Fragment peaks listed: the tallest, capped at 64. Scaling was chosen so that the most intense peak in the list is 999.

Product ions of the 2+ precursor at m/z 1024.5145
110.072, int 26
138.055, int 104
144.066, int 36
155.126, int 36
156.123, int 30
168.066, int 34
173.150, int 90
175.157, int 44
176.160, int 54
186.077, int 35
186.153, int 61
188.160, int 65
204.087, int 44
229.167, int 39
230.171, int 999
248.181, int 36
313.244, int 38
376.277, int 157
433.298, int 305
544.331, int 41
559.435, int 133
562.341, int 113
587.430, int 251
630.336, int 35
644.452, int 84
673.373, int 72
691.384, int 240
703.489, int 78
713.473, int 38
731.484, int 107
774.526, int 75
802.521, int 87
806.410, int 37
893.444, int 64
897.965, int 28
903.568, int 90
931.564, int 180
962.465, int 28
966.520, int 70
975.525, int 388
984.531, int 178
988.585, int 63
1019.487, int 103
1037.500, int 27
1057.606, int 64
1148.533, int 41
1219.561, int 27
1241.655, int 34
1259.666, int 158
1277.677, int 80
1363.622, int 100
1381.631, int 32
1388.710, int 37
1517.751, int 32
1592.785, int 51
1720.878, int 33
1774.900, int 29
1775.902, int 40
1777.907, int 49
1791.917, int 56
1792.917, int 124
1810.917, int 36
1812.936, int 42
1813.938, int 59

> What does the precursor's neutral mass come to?
2047.014 Da, which is the difference m/z − 1.00728 multiplied by 2.

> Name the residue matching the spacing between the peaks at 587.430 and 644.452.
Peak-to-peak difference 57.022; matches glycine (G), residue mass 57.021.

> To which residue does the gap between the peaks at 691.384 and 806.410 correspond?
The separation is 115.026, consistent with aspartate (D) at residue mass 115.027.

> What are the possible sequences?
(+229.16)-K(+229.16)GSAEGS(+79.97)SDEEGK(+229.16)
Assignment confidence: near certain

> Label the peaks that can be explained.
230.171  whole tag
376.277  y1
433.298  y2
544.331  y3-H2O
559.435  a1
562.341  y3
587.430  b1
630.336  b9-H3PO4²⁺
644.452  b2
673.373  y4-H2O
691.384  y4
703.489  a3
713.473  b3-H2O
731.484  b3
774.526  a4
802.521  b4
806.410  y5
893.444  y6
903.568  a5
931.564  b5
962.465  y7-H3PO4
975.525  precursor-H3PO4²⁺
988.585  b6
1019.487  y8-H3PO4
1057.606  b7-H3PO4
1148.533  y9-H3PO4
1219.561  y10-H3PO4
1259.666  b9-H3PO4
1363.622  y12-H3PO4
1388.710  b10-H3PO4
1517.751  b11-H3PO4

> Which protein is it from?
Hepatoma-derived growth factor (Hdgf, P51859), residues 126 to 138.